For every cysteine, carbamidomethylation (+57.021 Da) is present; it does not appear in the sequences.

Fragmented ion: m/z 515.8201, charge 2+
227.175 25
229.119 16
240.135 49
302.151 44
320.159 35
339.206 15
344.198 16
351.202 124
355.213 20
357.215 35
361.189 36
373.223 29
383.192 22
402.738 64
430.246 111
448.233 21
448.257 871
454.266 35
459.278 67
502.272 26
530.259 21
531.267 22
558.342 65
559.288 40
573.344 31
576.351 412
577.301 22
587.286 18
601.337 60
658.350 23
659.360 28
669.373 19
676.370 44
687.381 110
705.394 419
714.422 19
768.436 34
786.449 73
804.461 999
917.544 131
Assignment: LIVEKPFGK (prob. 0.99)
PTMs: none; Molecular formula: C50H83N11O12; Monoisotopic mass: 1029.6223 Da; Precursor error: +3.3 ppm
Peaks accounted for: 351.202 y3; 448.257 y4; 576.351 y5; 705.394 y6; 804.461 y7; 402.738 y7²⁺; 917.544 y8; 459.278 y8²⁺; 227.175 b2; 430.246 y4-H2O; 687.381 y6-H2O; 344.198 y6-H2O²⁺; 786.449 y7-H2O; 229.119 VE internal; 302.151 PFG internal; 339.206 VEK-H2O internal; 357.215 VEK internal; 373.223 KPF internal; 454.266 VEKP internal

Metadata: The sample under study is from Adineta vaga. Conditions of this sample: material: whole animal soluble protein extract. Cleaved with trypsin. Run on timsTOF Pro.